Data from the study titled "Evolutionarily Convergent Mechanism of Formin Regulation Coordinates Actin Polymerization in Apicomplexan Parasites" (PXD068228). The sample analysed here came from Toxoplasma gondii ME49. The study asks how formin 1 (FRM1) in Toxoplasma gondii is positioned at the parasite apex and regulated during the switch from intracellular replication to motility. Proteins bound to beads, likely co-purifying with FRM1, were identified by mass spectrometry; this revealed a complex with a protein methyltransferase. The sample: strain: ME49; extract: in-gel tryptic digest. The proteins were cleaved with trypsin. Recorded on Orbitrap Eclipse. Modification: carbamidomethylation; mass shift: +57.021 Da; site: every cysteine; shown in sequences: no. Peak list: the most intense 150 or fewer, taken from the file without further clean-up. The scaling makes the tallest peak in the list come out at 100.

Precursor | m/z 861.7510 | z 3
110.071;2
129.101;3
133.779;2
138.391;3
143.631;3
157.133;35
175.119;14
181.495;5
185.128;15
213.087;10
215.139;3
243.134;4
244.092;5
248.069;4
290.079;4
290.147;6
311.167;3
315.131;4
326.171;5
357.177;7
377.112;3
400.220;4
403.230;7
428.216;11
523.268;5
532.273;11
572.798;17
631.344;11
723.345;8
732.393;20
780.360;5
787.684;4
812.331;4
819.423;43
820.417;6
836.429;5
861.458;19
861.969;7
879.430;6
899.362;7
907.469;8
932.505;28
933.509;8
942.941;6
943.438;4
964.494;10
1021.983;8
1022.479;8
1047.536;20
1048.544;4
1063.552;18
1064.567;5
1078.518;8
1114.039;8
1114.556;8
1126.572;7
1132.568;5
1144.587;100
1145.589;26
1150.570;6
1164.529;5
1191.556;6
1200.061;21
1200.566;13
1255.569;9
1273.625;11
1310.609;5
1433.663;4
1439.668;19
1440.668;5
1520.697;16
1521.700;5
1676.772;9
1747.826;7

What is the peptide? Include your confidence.
ALGDAIASHAGVSCEPDLSTVELDR (prob. 99%)

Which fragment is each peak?
110.071 → imm(H)
157.133 → a2
175.119 → y1
185.128 → b2
213.087 → internal PD
215.139 → internal EL-CO
243.134 → internal EL
244.092 → internal GDA
248.069 → internal SC
290.079 → internal CE
290.147 → y2
326.171 → internal PDL
357.177 → b4
377.112 → internal SCE
400.220 → a5
403.230 → y3
428.216 → b5
523.268 → b12-H2O++
532.273 → y4
572.798 → y10++
631.344 → y5
732.393 → y6
819.423 → y7
836.429 → b9
907.469 → b10
932.505 → y8
933.509 → y8 M+1
942.941 → y17++
943.438 → y17++ M+1
964.494 → b11
1021.983 → y19++
1022.479 → y19++ M+1
1047.536 → y9
1048.544 → y9 M+1
1063.552 → b12
1078.518 → y20++
1114.039 → y21++
1126.572 → y10-H2O
1132.568 → b13-H2O
1144.587 → y10
1145.589 → y10 M+1
1150.570 → b13
1191.556 → y23-NH3++
1200.061 → y23++
1200.566 → y23++ M+1
1273.625 → y11
1310.609 → b14
1433.663 → y12
1439.668 → b15
1440.668 → b15 M+1
1520.697 → y13
1521.700 → y13 M+1
1676.772 → y15
1747.826 → y16

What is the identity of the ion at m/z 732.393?
The ion observed at m/z 732.393 is y6. It represents the last 6 residues (TVELDR), charge 1+.